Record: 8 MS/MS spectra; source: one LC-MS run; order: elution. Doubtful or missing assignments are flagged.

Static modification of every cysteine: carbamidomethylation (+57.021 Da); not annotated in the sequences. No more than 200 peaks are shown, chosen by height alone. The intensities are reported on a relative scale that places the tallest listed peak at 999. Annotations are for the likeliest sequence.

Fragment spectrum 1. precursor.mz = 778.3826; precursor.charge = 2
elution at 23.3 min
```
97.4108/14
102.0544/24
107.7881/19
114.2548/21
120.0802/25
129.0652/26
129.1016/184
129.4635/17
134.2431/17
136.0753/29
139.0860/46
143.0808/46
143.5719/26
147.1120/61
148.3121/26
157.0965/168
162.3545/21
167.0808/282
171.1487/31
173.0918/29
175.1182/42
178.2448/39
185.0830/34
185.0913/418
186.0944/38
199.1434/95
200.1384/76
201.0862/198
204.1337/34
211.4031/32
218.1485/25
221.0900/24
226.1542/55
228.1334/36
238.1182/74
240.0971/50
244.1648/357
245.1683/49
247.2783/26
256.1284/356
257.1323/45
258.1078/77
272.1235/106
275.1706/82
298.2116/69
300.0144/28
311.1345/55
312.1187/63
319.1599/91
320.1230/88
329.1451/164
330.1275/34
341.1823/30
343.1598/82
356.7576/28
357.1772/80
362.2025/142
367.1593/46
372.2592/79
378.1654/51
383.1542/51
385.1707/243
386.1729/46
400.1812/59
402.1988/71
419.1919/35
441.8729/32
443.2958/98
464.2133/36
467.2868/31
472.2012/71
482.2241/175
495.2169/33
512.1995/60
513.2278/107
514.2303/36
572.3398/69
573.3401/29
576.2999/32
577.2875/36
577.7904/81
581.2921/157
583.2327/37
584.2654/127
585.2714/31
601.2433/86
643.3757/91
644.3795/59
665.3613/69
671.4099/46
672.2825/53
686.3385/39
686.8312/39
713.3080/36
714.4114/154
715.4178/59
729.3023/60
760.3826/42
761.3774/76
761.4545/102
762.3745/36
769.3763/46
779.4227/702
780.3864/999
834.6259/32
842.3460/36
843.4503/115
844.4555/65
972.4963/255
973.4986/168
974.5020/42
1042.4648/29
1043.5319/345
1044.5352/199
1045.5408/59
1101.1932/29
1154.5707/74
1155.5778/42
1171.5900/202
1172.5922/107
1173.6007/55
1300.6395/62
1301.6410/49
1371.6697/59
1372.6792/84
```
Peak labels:
y1: 147.1120
y2: 244.1648
y3: 372.2592
y4: 443.2958
y5: 572.3398
y6: 643.3757
y7: 714.4114
y8: 843.4503
y9: 972.4963
y10: 1043.5319
y11: 1171.5900
y12: 1300.6395
y13: 1371.6697
y13^2+: 686.3385
b2: 185.0913
b3: 256.1284
b4: 385.1707
b5: 513.2278
b6: 584.2654
b7: 713.3080
b8: 842.3460
y1-H2O: 129.1016
y2-H2O: 226.1542
y11-NH3: 1154.5707
y11-NH3^2+: 577.7904
b2-H2O: 167.0808
b3-H2O: 238.1182
b4-H2O: 367.1593
b5-H2O: 495.2169
a2: 157.0965
a3: 228.1334
a4: 357.1772
precursor-H2O^2+: 769.3763
int. AA: 143.0808
int. AE-CO: 173.0918
int. AK: 200.1384
int. AE: 201.0862
int. EQ-H2O: 240.0971
int. EQ: 258.1078
int. AAE: 272.1235
int. AEQ-H2O: 311.1345
int. AEE-H2O: 312.1187
int. AEQ: 329.1451
int. AEE: 330.1275
int. AAEA: 343.1598
int. AAEQ: 400.1812
imm E: 102.0544
b2 isotope: 186.0944
y2 isotope: 245.1683
b3 isotope: 257.1323
b4 isotope: 386.1729
b5 isotope: 514.2303
y5 isotope: 573.3401
b6 isotope: 585.2714
y6 isotope: 644.3795
y7 isotope: 715.4178
y8 isotope: 844.4555
y9 isotope: 973.4986
y9 2nd isotope: 974.5020
y10 isotope: 1044.5352
y10 2nd isotope: 1045.5408
y11-NH3 isotope: 1155.5778
y11 isotope: 1172.5922
y11 2nd isotope: 1173.6007
y12 isotope: 1301.6410
y13 isotope: 1372.6792
Putative peptide: [+42.0106]-AAAEQAEEAAEAKPK [85%]

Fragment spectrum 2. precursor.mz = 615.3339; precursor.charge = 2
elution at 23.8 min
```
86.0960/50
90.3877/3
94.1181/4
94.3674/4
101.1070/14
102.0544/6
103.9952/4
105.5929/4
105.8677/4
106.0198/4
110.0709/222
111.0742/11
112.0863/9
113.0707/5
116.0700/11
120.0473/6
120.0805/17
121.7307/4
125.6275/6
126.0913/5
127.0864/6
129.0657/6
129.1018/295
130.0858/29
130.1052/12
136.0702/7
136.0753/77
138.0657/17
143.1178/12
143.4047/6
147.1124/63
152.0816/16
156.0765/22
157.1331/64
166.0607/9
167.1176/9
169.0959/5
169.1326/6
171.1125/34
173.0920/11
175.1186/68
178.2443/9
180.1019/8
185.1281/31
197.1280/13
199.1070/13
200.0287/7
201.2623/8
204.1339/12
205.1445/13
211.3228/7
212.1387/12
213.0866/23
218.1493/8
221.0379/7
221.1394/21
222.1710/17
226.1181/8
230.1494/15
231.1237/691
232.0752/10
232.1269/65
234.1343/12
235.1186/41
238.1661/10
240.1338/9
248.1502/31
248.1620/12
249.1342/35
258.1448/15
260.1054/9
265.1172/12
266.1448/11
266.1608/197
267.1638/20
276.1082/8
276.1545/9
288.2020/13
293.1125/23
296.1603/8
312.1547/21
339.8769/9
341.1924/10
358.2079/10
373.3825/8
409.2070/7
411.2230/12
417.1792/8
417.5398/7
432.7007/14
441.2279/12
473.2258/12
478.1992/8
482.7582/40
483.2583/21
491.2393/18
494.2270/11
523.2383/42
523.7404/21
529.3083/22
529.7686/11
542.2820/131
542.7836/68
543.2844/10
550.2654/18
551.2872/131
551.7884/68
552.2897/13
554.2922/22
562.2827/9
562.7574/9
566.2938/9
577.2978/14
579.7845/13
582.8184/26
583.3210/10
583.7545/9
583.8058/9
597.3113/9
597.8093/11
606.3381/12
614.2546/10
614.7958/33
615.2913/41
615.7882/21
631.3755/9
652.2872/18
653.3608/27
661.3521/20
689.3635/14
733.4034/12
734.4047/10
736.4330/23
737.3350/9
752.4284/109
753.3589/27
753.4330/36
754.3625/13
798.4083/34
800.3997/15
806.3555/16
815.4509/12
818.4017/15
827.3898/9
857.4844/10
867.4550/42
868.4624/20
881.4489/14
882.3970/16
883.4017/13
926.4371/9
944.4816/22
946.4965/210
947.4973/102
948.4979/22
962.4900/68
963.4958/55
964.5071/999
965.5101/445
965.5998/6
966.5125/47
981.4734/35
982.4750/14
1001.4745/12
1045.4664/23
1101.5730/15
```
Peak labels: none
Putative peptide: unknown

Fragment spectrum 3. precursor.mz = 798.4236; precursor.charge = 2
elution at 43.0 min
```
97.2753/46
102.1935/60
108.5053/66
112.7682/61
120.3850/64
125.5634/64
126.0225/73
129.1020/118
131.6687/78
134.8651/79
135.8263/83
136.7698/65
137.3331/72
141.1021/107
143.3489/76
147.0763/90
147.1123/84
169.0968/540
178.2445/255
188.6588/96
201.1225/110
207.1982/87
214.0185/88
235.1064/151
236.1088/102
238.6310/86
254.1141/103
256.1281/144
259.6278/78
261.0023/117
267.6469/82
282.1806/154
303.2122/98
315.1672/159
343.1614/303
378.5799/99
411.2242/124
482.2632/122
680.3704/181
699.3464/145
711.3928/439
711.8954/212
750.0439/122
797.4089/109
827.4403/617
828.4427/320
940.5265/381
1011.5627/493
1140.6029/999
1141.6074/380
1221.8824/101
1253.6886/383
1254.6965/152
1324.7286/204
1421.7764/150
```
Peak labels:
y1: 147.1123
y2: 303.2122
y5: 680.3704
y6: 827.4403
y7: 940.5265
y8: 1011.5627
y9: 1140.6029
y10: 1253.6886
y11: 1324.7286
y12: 1421.7764
y12^2+: 711.3928
b4: 343.1614
y1-H2O: 129.1020
b3-H2O: 254.1141
a2: 147.0763
a4: 315.1672
int. PA-CO: 141.1021
int. PA: 169.0968
int. AY: 235.1064
int. SPA: 256.1281
int. PAI: 282.1806
int. PAIE: 411.2242
int. PAIEA: 482.2632
y12^2+ isotope: 711.8954
y6 isotope: 828.4427
y9 isotope: 1141.6074
y10 isotope: 1254.6965
Putative peptide: SSPAIEAIFE[+14.0157]AYRK [85%]

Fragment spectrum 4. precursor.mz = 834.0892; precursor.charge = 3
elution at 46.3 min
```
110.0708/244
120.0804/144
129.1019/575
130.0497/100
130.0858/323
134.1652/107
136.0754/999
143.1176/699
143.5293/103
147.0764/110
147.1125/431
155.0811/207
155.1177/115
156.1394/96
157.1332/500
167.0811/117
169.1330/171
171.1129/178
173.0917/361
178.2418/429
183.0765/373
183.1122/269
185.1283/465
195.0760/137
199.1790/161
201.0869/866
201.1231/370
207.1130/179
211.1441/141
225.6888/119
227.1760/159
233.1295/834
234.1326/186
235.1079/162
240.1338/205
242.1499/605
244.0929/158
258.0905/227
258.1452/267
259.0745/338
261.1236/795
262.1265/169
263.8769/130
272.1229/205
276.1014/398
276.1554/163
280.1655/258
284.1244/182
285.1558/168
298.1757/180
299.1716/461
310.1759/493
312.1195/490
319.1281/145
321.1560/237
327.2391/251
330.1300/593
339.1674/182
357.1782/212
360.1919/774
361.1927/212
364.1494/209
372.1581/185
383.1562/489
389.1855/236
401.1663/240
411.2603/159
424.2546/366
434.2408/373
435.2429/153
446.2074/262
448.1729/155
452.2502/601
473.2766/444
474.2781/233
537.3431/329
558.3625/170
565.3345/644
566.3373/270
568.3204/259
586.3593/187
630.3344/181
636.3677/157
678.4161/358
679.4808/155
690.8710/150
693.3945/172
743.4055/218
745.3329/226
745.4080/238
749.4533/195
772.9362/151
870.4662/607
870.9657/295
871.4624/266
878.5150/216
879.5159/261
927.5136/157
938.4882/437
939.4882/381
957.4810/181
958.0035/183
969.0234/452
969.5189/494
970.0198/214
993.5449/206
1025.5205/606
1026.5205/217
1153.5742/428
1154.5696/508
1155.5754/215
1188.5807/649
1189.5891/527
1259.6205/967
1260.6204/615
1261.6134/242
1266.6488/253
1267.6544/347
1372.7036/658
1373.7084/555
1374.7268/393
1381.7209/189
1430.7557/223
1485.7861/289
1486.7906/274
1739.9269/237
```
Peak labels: none
Putative peptide: none found

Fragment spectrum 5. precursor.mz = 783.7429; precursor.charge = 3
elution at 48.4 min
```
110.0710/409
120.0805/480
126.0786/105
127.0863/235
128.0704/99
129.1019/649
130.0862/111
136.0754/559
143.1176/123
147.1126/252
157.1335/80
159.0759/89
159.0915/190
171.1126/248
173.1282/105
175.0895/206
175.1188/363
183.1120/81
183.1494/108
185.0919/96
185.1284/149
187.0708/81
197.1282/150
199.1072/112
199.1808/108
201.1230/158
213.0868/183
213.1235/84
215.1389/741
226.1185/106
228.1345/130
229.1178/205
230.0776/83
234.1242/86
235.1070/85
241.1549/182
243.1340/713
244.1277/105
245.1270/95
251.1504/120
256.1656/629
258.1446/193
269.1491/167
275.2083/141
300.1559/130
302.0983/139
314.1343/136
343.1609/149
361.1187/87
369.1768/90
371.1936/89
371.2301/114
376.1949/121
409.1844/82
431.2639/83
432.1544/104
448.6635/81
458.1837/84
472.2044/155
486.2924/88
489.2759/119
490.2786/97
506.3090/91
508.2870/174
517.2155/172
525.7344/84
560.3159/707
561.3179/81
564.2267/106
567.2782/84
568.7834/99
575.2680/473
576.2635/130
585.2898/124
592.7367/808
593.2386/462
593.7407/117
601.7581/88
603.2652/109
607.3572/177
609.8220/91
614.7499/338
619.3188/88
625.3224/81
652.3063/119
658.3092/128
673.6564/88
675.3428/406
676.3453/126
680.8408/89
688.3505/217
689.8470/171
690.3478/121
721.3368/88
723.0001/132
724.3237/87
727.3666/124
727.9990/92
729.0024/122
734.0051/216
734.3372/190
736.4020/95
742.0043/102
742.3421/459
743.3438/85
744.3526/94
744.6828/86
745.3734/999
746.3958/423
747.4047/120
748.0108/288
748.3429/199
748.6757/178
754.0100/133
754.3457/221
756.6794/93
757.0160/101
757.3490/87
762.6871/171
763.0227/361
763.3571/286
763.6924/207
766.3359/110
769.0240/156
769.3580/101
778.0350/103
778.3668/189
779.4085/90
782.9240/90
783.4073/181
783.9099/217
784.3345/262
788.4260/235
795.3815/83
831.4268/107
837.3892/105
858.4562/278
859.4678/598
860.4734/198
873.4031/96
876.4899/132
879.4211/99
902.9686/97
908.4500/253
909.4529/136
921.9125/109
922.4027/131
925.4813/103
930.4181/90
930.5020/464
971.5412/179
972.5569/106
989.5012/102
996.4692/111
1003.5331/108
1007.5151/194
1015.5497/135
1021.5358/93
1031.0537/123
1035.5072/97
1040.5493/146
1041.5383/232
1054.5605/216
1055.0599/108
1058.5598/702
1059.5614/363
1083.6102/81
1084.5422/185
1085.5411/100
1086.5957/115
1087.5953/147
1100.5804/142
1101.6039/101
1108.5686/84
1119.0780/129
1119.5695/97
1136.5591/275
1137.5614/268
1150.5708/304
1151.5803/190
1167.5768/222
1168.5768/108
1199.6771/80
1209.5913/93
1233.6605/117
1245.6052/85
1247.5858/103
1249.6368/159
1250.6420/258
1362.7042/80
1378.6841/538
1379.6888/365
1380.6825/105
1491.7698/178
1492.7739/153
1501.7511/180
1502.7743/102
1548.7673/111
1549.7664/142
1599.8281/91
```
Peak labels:
y1: 175.1188
y7: 788.4260
y8: 859.4678
y9: 972.5569
y10: 1087.5953
y14^2+: 779.4085
y18^2+: 1031.0537
b2: 201.1230
b9: 1003.5331
b2-H2O: 183.1120
a2: 173.1282
precursor^3+: 783.4073
imm F: 120.0805
y8 isotope: 860.4734
Putative peptide: SLSFVEQLVEEDIAEGKNGKR as its M+1 isotope [40%]

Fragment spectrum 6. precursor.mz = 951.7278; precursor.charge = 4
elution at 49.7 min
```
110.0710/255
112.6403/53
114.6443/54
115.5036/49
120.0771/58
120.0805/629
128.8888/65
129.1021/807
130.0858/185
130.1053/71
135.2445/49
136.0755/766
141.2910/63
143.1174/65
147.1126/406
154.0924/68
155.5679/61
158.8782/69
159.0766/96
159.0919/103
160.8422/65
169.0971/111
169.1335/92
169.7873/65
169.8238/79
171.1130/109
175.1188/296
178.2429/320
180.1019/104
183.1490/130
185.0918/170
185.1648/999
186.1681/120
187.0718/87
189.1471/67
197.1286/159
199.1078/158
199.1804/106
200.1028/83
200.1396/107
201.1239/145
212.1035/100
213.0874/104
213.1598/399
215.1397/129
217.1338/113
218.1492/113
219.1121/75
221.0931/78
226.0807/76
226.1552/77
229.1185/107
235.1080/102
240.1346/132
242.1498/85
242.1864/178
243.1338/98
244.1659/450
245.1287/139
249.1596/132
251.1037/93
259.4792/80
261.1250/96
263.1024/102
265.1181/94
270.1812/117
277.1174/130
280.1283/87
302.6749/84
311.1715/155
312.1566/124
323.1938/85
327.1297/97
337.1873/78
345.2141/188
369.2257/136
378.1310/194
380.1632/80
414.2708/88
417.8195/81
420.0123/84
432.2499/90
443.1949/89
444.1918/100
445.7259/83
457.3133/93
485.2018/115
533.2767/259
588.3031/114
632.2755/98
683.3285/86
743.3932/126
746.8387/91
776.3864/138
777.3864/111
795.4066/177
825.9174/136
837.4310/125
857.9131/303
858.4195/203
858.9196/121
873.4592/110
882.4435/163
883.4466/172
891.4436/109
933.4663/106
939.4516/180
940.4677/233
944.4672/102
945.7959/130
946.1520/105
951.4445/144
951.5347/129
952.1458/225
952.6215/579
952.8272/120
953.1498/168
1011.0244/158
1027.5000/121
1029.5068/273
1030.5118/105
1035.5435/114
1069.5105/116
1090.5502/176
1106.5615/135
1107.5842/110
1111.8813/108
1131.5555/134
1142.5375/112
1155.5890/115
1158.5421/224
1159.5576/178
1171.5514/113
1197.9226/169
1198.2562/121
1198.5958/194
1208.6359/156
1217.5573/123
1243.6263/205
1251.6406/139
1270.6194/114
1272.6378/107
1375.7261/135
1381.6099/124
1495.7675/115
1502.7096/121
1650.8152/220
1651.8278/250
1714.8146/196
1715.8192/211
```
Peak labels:
y1: 147.1126
y2: 244.1659
y3: 345.2141
y5: 533.2767
y7: 795.4066
y8: 882.4435
y9: 1029.5068
y10: 1158.5421
y16: 1714.8146
y16^2+: 857.9131
b2: 213.1598
b3: 270.1812
b10: 944.4672
y1-H2O: 129.1021
y1-NH3: 130.0858
y2-H2O: 226.1552
y16-CH4SO: 1650.8152
y16-CH4SO^2+: 825.9174
a2: 185.1648
a3: 242.1864
int. AGA: 200.1028
int. PAGAM[+15.9949]: 444.1918
imm F: 120.0805
imm Y: 136.0755
y1-H2O isotope: 130.1053
a2 isotope: 186.1681
y16^2+ isotope: 858.4195
y16^2+ 2nd isotope: 858.9196
y8 isotope: 883.4466
y9 isotope: 1030.5118
y16-CH4SO isotope: 1651.8278
y16 isotope: 1715.8192
Putative peptide: VLGTTDGAQTDLDGKFELKVPAGAM[+15.9949]LEFSYVGMTPK as its M+1 isotope [85%]

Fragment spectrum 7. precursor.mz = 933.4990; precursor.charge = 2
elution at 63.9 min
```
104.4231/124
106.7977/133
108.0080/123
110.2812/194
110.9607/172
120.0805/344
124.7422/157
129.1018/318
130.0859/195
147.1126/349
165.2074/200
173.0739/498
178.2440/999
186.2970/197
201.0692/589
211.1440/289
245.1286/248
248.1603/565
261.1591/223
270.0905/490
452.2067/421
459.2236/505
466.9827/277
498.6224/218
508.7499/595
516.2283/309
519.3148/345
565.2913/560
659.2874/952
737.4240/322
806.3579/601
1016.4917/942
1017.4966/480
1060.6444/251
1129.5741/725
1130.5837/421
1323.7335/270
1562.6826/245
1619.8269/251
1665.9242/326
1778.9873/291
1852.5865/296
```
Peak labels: none
Putative peptide: no confident match

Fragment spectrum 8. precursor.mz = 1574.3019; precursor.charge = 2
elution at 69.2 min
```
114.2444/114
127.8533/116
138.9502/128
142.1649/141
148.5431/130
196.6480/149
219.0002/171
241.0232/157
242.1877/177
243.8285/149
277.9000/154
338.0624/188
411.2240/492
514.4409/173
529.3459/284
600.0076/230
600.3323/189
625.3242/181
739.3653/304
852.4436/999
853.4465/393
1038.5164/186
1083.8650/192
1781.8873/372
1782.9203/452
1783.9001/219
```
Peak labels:
y4: 529.3459
y16: 1781.8873
b4: 411.2240
b6: 625.3242
b7: 739.3653
b8: 852.4436
b9: 1038.5164
b8 isotope: 853.4465
Putative peptide: [+26.0157]-LGVDVDNLWISQPDNGEQALEIADQLIR [40%]

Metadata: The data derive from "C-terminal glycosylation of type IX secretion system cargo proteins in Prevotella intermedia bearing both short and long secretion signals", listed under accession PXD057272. Species sampled: Prevotella intermedia ATCC 25611 = DSM 20706. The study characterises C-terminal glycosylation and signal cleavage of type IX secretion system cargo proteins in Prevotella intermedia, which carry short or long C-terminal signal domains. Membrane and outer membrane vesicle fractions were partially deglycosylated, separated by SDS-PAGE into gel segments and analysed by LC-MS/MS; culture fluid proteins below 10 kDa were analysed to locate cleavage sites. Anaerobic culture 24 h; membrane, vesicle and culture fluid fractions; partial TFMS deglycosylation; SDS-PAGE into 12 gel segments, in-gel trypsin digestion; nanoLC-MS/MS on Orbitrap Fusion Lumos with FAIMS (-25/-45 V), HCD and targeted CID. Sample details: strain: ATCC 25611; medium: brain-heart infusion and tryptic soy broth with hemin, vitamin K and cysteine; time: 24 h growth. Enzymatic digestion was performed using trypsin. Instrument used: Orbitrap Fusion Lumos.